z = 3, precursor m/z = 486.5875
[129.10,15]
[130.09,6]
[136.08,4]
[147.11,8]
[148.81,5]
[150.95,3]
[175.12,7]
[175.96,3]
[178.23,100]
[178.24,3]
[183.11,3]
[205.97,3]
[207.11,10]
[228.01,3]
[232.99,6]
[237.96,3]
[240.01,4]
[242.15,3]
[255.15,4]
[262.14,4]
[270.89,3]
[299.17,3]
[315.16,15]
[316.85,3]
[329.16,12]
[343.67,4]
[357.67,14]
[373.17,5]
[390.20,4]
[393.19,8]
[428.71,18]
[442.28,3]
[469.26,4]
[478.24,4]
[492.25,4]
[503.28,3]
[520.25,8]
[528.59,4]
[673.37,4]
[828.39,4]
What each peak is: {"147.11": "y1 +K", "262.14": "y2 +D", "390.20": "y3 +Q", "503.28": "y4 +I", "520.25": "b4", "329.16": "b5^2 +H", "357.67": "b6^2 +G", "393.19": "b7^2 +A", "428.71": "b8^2 +A", "478.24": "b9^2 +V", "129.10": "y1-18", "130.09": "y1-17", "373.17": "y3-17", "492.25": "a4", "242.15": "AAV internal", "136.08": "immonium Y"}
Sequences that fit:
* ARYEHGAAVIQDK [99%]
Formula: C63H100N20O20
Monoisotopic mass: 1456.7423 Da
Error: -1.1 ppm
Matched intensity: 37%
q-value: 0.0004
Neutral mass: 1456.741 Da

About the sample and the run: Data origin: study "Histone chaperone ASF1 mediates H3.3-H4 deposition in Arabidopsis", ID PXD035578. The analysed material came from Arabidopsis thaliana. Sample conditions: strain: Col-0; method: IP-MS, 140 min gradient, Orbitrap. Digestion of the proteins employed trypsin. Which fragmentation method? HCD.